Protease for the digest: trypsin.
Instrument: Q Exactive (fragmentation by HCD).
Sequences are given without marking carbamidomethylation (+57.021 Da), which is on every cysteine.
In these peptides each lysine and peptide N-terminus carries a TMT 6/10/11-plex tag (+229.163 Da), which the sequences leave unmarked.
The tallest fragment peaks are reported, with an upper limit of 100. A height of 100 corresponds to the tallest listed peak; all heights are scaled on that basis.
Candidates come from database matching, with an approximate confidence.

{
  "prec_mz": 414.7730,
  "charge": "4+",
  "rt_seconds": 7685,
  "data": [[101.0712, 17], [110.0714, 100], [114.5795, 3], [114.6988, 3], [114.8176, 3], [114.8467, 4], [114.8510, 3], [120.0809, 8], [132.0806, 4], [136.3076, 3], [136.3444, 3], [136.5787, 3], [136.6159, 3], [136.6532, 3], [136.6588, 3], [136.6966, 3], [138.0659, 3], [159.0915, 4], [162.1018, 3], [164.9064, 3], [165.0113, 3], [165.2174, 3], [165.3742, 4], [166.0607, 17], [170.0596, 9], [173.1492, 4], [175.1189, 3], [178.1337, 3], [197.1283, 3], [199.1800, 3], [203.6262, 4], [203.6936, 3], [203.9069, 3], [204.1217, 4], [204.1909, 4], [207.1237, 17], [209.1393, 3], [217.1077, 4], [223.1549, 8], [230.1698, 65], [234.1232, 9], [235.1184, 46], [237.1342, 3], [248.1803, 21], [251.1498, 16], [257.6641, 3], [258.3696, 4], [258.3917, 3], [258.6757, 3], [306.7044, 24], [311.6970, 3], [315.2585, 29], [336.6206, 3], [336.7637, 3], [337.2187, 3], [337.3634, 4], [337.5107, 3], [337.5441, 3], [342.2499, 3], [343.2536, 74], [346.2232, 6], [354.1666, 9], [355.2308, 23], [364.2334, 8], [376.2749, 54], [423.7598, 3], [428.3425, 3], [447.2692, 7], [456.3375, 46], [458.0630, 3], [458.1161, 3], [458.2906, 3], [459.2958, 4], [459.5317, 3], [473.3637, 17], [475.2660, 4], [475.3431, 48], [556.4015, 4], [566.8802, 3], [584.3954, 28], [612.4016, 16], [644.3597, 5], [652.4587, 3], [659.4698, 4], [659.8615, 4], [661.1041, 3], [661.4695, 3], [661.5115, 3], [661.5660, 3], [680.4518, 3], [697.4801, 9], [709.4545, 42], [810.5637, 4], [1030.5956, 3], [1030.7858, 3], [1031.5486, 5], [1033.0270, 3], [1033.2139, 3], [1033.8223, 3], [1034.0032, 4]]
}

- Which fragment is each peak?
  101.0712: Q immonium
110.0714: H immonium
207.1237: internal HP-28
209.1393: internal HV-28
223.1549: internal LH-28
230.1698: tag ion
235.1184: internal HP
237.1342: internal HV
251.1498: internal LH
306.7044: y3^2+
315.2585: a1
343.2536: b1
355.2308: y4^2+
364.2334: internal LLH
376.2749: y1
423.7598: y5^2+
428.3425: a2
456.3375: b2
475.3431: y2
556.4015: a3
584.3954: b3
612.4016: y3
680.4518: b4-17
697.4801: b4
709.4545: y4
810.5637: b5

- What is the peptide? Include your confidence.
  ILQLLHPHVK
Probability: 0.99